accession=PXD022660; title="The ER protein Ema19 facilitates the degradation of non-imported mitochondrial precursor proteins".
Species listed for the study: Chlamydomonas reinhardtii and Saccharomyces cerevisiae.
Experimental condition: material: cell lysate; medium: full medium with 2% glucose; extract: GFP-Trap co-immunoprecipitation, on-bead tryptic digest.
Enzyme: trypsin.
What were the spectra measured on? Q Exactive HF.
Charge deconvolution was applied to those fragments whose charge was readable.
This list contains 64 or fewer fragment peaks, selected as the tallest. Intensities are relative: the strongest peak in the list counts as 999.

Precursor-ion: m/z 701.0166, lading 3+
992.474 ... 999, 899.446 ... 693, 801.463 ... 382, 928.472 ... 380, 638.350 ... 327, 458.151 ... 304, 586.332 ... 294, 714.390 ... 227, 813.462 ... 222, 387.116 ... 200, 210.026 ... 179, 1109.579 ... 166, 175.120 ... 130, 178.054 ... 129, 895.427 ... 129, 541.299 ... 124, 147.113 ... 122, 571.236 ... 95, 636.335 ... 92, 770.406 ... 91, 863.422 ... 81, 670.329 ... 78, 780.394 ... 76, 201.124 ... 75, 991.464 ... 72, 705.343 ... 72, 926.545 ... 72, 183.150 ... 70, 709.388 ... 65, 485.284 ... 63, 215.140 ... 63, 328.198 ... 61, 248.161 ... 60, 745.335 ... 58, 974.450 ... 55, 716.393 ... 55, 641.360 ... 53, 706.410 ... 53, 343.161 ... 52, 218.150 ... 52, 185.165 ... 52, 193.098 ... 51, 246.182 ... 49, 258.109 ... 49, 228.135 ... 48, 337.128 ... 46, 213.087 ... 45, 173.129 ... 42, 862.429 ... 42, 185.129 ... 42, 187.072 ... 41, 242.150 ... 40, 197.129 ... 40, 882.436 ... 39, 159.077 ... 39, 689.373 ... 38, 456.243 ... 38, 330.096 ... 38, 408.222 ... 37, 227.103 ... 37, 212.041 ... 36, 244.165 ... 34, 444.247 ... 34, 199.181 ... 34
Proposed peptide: KLLNGDEEPLPDM[+15.9949]NTGITK
Confidence: probable, 90%
Alternatives: none found
Molecular formula: C89H149N23O33S
Mass error: -6.1 ppm
Backbone bonds with an ion: 8 of 18
Protein: Tricalbin-2 (TCB2, P48231)
Position in protein: 506-524
Residues the ladder does not order: K1-D6, P9-L10, M13-I17
Fragment matches: y1 (147.113) | y4-NH3^2 (201.124) | y2 (248.161) | b6 (641.360) | y7-CH4SO (716.393) | b7 (770.406) | y7 (780.394) | y8 (895.427) | b8 (899.446) | y9-CH4SO (928.472) | y9 (992.474) | b10 (1109.579)